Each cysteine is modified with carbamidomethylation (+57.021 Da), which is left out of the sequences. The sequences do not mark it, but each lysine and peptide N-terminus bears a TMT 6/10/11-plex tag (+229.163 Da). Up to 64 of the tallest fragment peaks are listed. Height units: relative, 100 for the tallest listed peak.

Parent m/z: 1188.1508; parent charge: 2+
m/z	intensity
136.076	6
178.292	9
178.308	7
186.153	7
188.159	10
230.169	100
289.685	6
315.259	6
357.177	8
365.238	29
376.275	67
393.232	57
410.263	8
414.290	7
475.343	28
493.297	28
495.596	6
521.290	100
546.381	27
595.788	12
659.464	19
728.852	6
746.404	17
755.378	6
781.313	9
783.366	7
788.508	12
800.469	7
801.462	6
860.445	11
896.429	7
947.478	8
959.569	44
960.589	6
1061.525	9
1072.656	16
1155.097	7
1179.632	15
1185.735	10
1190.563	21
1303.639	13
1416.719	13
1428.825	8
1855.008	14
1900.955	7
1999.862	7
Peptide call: YQPQNSNELIGNELAVK (very high, 99%)
Share of listed intensity explained: 82%; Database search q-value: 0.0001; Taxon: Mus musculus; Residues the ladder does not order: P3-Q4, G11-N12
Fragment annotation: 376.28 = y1, 475.34 = y2, 546.38 = y3, 659.46 = y4, 788.51 = y5, 959.57 = y7, 1072.66 = y8, 1185.74 = y9, 1428.83 = y11, 1855.01 = y15, 393.23 = b1, 521.29 = b2, 746.40 = b4, 860.45 = b5, 947.48 = b6, 1061.53 = b7, 1190.56 = b8, 1303.64 = b9, 1416.72 = b10, 1900.96 = b15, 365.24 = a1, 493.30 = a2, 1179.63 = p-NH3^2, 357.18 = int(NEL), 136.08 = imm Y, 230.17 = tag ion

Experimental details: The study's record names Homo sapiens and Mus musculus. Sample conditions: method: TMT isobaric labelling, high pH reversed-phase fractionation, nanoLC-MS/MS DDA; fraction: fraction 11. Protein digestion was performed with trypsin. Note that fragmentation was by HCD.